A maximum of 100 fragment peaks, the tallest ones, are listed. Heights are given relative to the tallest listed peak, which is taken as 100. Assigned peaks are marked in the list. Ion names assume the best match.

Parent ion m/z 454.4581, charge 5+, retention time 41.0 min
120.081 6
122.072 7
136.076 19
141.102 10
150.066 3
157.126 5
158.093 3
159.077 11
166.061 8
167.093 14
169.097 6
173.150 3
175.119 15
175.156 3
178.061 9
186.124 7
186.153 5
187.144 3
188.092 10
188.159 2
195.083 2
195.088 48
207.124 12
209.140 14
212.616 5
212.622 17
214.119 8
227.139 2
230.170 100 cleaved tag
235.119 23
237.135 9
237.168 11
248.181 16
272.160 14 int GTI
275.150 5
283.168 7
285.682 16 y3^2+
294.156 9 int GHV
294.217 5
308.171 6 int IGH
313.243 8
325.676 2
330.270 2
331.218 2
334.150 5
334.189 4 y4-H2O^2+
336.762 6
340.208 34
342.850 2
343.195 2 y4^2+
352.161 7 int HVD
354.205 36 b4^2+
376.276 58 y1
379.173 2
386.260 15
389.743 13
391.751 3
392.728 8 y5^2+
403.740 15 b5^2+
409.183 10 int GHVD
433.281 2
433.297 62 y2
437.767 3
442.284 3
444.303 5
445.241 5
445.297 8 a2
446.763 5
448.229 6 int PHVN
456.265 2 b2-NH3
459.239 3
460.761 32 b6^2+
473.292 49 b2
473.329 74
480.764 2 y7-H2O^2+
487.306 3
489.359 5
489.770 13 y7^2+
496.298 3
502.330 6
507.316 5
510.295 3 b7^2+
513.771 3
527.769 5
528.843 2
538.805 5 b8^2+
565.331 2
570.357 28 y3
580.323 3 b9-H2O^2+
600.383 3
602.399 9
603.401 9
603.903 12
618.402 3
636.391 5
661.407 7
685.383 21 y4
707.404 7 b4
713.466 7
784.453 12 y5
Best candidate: DK(tmt)PHVNVGTIGHVDHGK(tmt) (0.99)
Modifications: a TMT 6/10/11-plex tag on K2 and a TMT 6/10/11-plex tag on K17
Elemental formula: C94[13C]8H164N28[15N]2O28
Precursor error: +0.0 ppm
Intensity explained: 47%
Cleavages seen: 12 of 16
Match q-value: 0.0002
Protein match: Elongation factor Tu, mitochondrial (Tufm, Q8BFR5)
Protein positions: 54-70
Taxon: Mus musculus
Neutral mass: 2267.254 Da
Stretches of unproven order: D1-K2, P3-H4, T9-I10, G11-H12

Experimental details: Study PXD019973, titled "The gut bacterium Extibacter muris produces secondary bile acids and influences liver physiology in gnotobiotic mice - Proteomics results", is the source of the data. Sample from Mus musculus. Experimental condition: material: liver. Cleavage enzyme: trypsin. Recorded on Q Exactive HF.